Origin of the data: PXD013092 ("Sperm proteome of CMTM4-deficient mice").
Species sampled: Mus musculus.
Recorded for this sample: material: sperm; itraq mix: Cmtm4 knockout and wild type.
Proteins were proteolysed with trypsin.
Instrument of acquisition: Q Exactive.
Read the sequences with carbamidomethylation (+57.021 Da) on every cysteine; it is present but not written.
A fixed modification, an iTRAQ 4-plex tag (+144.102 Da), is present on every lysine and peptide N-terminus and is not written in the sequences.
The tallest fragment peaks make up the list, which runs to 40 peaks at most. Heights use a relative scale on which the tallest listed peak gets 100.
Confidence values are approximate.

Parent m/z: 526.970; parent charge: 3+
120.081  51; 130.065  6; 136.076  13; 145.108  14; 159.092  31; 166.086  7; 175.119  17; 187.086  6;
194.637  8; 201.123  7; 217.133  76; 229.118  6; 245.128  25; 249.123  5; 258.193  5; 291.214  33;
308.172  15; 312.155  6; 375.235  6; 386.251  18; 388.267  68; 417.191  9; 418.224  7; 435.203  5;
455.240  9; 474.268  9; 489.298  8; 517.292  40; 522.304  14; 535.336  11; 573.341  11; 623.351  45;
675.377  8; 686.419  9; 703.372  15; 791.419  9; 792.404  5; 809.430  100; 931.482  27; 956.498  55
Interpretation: LQMWIDIFPK (confident, 99%)
Bonds covered: 8 of 9 | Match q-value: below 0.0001 | Protein's organism: Mus musculus | Observed mass: 1577.888 Da
Peak identities:
120.081  51 imm(F); 130.065  6 unknown; 136.076  13 unknown; 145.108  14 cleaved tag; 159.092  31 imm(W); 166.086  7 unknown; 175.119  17 unknown; 187.086  6 unknown;
194.637  8 y2++; 201.123  7 unknown; 217.133  76 unknown; 229.118  6 unknown; 245.128  25 unknown; 249.123  5 unknown; 258.193  5 b1; 291.214  33 y1;
308.172  15 unknown; 312.155  6 unknown; 375.235  6 unknown; 386.251  18 b2; 388.267  68 y2; 417.191  9 unknown; 418.224  7 unknown; 435.203  5 unknown;
455.240  9 unknown; 474.268  9 unknown; 489.298  8 a3; 517.292  40 b3; 522.304  14 unknown; 535.336  11 y3; 573.341  11 unknown; 623.351  45 unknown;
675.377  8 a4; 686.419  9 unknown; 703.372  15 b4; 791.419  9 unknown; 792.404  5 unknown; 809.430  100 unknown; 931.482  27 b6; 956.498  55 unknown